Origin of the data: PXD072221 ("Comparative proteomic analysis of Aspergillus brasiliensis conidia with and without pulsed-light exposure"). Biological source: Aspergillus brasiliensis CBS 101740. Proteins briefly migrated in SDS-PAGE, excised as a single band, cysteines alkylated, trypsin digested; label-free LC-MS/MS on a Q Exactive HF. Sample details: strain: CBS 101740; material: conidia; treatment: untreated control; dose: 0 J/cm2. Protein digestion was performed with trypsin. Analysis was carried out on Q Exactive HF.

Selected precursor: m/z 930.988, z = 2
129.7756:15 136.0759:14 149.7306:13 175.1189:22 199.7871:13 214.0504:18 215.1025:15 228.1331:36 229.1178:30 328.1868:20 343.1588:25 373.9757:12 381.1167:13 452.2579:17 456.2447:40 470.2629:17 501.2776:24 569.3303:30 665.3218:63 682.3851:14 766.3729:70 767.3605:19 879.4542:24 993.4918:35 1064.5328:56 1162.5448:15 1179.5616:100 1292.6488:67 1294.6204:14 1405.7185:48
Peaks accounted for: 136.08: imm Y, 175.12: y1, 215.10: int. DV, 228.13: int. VQ, 229.12: b2, 328.19: b3, 343.16: int. DVQ, 456.24: b4, 470.26: int. QLLD, 569.33: b5, 665.32: y5, 766.37: y6, 879.45: y7, 993.49: y8, 1064.53: y9, 1162.54: y10-NH3, 1179.56: y10, 1292.65: y11, 1405.72: y12
Putative peptide: LDVQLLDANITPEYTR (confidence 99%)
Modified residues: none | Calculated mass: 1859.9629 Da | Share of listed intensity explained: 81% | Bonds covered: 11 of 15 | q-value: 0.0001 | Protein: Trehalase (ASPBRDRAFT_120012, A0A1L9US54) | Protein's organism: Aspergillus brasiliensis | Order not fixed by the main ion series: L1-D2, P12-T15